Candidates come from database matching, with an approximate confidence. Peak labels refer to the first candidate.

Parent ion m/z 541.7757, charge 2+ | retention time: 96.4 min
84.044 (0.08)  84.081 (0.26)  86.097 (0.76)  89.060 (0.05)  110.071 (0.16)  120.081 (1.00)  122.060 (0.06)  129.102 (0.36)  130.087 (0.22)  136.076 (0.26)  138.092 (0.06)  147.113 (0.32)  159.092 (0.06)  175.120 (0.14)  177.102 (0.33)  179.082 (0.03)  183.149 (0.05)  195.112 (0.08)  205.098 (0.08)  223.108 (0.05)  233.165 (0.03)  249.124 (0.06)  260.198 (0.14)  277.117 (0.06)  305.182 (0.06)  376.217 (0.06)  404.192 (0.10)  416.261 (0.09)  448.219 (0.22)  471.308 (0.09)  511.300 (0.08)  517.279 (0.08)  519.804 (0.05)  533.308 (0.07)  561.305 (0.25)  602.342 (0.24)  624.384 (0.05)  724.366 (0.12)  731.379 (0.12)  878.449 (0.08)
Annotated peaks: y1 = 175.12; y3 = 416.26; y4 = 602.34; y5 = 731.38; y6 = 878.45; b2 = 205.10; a2 = 177.10; FE-28 internal = 249.12; FE internal = 277.12; immonium E-18 = 84.04; immonium L/I = 86.10; immonium F = 120.08; immonium W = 159.09
Assignment: GFFEWLQR
Certainty: 0.99
Modified residues: none
Theoretical neutral mass: 1081.5345 Da
Precursor mass error: +2.2 ppm
Share of listed intensity explained: 48%
Bond coverage: 5 of 7
Species: Toxoplasma gondii
Stretches of unproven order: G1-F2, L6-Q7

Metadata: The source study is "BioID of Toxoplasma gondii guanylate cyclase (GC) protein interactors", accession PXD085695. Taxon: Toxoplasma gondii RH. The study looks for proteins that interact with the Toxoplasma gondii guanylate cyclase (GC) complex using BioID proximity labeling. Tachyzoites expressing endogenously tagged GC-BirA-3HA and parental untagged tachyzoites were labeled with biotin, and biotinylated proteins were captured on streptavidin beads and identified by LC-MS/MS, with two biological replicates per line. Conditions of this sample: strain: RH; material: tachyzoites (purified from human foreskin fibroblasts); treatment: biotin 160 µM; time: 18 h; medium: D10 medium on human foreskin fibroblasts; extract: streptavidin pull-down of biotinylated proteins, on-bead trypsin digest. The enzyme used for digestion was trypsin. Measured on Q Exactive.